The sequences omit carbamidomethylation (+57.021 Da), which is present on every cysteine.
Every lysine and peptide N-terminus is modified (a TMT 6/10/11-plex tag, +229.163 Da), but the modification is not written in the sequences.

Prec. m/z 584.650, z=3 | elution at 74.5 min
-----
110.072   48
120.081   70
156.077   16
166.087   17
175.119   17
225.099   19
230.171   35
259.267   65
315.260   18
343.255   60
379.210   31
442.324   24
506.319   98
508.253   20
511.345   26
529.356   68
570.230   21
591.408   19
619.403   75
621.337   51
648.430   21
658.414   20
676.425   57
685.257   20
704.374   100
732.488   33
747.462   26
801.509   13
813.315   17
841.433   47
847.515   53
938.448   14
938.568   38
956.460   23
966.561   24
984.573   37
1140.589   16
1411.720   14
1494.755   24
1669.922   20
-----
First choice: LYILN[Deamidated]HM[Oxidation]LEGFR (near certain)
PTMs: deamidation on N5 and oxidation on M7 | Calculated monoisotopic mass: 1750.9279 Da | Intensity explained: 61% | Bond coverage: 10 of 11 | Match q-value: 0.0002 | Protein match: Oligopeptidase PepF (pepF, O31605) | Protein positions: 509-520 | Precursor neutral mass: 1750.928 Da | Stretches of unproven order: G10-F11
What each peak is: imm. H 110.072, imm. F 120.081, y1 175.119, whole tag 230.171, a1 315.260, b1 343.255, y3 379.210, b2 506.319, y4 508.253, a3 591.408, b3 619.403, y5 621.337, y6-CH4SO 704.374, b4 732.488, y7-CH4SO 841.433, b5 847.515, y8-CH4SO 956.460, b6-H2O 966.561, b6 984.573

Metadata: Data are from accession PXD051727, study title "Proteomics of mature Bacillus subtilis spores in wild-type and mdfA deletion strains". Taxonomy: Bacillus subtilis PY79. Sample conditions: strain: PY79; material: mature spores; extract: high pH reversed-phase peptide fraction; fraction: 5. Protein cleavage by trypsin. Run on Orbitrap Fusion.